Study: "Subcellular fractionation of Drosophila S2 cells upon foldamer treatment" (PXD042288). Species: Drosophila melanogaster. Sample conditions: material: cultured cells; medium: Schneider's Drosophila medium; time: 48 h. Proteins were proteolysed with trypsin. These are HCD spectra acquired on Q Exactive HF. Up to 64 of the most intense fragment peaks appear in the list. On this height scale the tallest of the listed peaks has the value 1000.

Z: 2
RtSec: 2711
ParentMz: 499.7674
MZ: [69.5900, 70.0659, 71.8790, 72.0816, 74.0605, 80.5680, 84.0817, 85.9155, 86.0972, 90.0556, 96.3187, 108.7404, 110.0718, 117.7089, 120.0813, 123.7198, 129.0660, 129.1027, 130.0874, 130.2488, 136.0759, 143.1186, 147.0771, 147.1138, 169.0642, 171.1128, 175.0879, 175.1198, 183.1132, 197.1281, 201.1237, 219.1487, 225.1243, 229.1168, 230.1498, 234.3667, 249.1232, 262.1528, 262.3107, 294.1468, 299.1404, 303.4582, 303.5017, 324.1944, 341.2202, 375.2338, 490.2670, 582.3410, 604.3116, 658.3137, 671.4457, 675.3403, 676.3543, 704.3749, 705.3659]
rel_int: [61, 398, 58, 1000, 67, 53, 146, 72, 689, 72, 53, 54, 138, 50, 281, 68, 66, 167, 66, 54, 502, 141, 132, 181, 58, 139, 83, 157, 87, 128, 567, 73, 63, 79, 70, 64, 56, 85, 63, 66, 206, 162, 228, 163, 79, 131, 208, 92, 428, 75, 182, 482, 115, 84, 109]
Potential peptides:
* [Gln->pyro-Glu]-QIVANDLSR (99%)
Modifications: cyclisation to pyroglutamate on the N-terminus; Calculated mass: 997.5193 Da; Precursor mass error: +1.0 ppm; Explained intensity: 50%; Bond coverage: 7 of 8; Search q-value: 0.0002; Organism: Drosophila melanogaster; Order taken from the database: Q1-I2
Peak assignments: Imm-V = 72.0816, Imm-L/I = 86.0972, int. VA-CO = 143.1186, int. VA = 171.1128, y1 = 175.1198, int. LS-H2O = 183.1132, a2 = 197.1281, int. LS = 201.1237, b2 = 225.1243, y2 = 262.1528, y5-NH3++ = 294.1468, b3 = 324.1944, y3 = 375.2338, y4 = 490.2670, y5 = 604.3116, y6-NH3 = 658.3137, y6 = 675.3403